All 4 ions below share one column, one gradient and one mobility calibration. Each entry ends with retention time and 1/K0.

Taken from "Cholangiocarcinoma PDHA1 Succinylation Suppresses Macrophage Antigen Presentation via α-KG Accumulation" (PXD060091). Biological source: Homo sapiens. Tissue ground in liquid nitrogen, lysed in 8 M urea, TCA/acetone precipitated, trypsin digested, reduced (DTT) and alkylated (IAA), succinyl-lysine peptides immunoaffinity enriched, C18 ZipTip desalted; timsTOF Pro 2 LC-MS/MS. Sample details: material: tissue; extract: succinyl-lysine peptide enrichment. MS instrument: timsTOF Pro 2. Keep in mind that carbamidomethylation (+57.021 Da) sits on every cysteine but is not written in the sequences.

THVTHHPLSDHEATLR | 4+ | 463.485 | 5.7 min | 0.826
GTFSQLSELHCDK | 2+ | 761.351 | 22.2 min | 1.042
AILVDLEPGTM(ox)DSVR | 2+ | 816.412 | 38.0 min | 1.044
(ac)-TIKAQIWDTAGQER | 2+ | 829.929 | 41.6 min | 1.054